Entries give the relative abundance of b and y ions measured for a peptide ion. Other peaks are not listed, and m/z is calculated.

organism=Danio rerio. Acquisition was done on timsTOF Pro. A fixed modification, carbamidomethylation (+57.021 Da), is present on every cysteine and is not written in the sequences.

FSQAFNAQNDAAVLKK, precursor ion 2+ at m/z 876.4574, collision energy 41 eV
[275.208,362] "y_2" | [363.166,647] "b_3" | [388.292,333] "y_3" | [434.203,390] "b_4" | [487.360,409] "y_4"
[558.397,114] "y_5" | [581.272,505] "b_5" | [629.434,305] "y_6" | [695.315,267] "b_6" | [744.461,95] "y_7"
[766.352,248] "b_7" | [858.504,1000] "y_8" | [894.410,286] "b_8" | [986.563,343] "y_9" | [1008.453,305] "b_9"
[1057.600,86] "y_10" | [1123.480,181] "b_10" | [1171.643,467] "y_11" | [1265.555,86] "b_12" | [1318.711,114] "y_12"
[1364.623,209] "b_13"

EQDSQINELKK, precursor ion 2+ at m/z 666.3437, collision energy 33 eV
[275.208,114] "y_2" | [373.135,430] "b_3" | [388.292,620] "y_3" | [460.167,544] "b_4" | [517.334,595] "y_4"
[588.226,506] "b_5" | [631.377,279] "y_5" | [701.310,506] "b_6" | [744.461,1000] "y_6" | [815.353,127] "b_7"
[872.520,279] "y_7" | [944.396,456] "b_8" | [959.552,494] "y_8" | [1074.579,279] "y_9" | [1185.575,291] "b_10"

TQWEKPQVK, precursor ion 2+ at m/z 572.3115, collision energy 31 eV
[230.114,224] "b_2" | [246.181,316] "y_2" | [416.193,765] "b_3" | [471.293,1000] "y_4" | [599.388,643] "y_5"
[673.330,367] "b_5" | [728.430,214] "y_6" | [898.442,153] "b_7" | [914.509,725] "y_7" | [997.510,408] "b_8"

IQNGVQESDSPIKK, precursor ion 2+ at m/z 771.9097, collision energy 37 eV
[275.208,574] "y_2" | [356.193,556] "b_3" | [413.214,1000] "b_4" | [485.345,407] "y_4" | [512.283,500] "b_5"
[572.377,426] "y_5" | [640.341,537] "b_6" | [687.404,407] "y_6" | [774.436,778] "y_7" | [903.478,426] "y_8"
[971.443,352] "b_9" | [1031.537,481] "y_9" | [1301.670,815] "y_12"

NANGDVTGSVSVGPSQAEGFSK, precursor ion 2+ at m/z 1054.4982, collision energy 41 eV
[234.145,472] "y_2" | [300.130,906] "b_3" | [357.152,340] "b_4" | [381.213,736] "y_3" | [438.235,189] "y_4"
[472.179,1000] "b_5" | [567.277,623] "y_5" | [571.247,943] "b_6" | [638.314,472] "y_6" | [672.295,773] "b_7"
[729.316,245] "b_8" | [816.348,642] "b_9" | [853.405,415] "y_8" | [915.417,585] "b_10" | [950.458,585] "y_9"
[1002.449,849] "b_11" | [1007.479,189] "y_10" | [1101.517,377] "b_12" | [1193.580,358] "y_12"